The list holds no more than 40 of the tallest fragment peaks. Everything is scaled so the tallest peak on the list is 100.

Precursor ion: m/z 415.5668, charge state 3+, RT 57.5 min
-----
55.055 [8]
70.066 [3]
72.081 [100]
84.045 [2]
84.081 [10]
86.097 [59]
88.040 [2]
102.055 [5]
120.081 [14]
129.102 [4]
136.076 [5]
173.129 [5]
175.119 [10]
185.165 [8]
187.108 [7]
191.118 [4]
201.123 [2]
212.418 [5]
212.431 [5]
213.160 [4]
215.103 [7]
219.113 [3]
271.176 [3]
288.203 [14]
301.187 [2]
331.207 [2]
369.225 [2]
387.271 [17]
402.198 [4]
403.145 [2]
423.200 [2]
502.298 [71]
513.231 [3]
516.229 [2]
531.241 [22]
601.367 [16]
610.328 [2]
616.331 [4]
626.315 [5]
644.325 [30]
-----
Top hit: KSDAELVDVIR, confident
Formula: C53H93N15O19
Error: +1.1 ppm
Intensity explained: 86%
Bond coverage: 7 of 10
Protein match: S-adenosylmethionine synthase (CNAG_00418, J9VGS7)
Order taken from the database: K1-A4
Marked peaks: 72.08 imm(V), 84.05 imm(E-H2O), 84.08 imm(K-NH3), 86.10 imm(L/I), 88.04 imm(D), 102.06 imm(E), 175.12 y1, 185.17 int. LV-CO, 187.11 int. VD-CO, 213.16 int. LV, 215.10 int. VD, 271.18 y2-NH3, 288.20 y2, 301.19 y5++, 387.27 y3, 402.20 b4, 403.15 int. SDAE, 502.30 y4, 513.23 b5-H2O, 531.24 b5, 601.37 y5, 616.33 a6, 626.32 b6-H2O, 644.33 b6

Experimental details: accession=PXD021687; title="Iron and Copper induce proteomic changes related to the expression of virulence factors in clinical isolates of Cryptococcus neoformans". Sample organism: Cryptococcus neoformans VNI. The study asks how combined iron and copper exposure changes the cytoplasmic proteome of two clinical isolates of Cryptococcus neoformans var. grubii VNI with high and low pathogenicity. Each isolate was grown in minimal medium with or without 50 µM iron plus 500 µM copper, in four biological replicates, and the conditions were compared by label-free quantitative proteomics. Digestion: trypsin. Acquisition instrument: Q Exactive HF.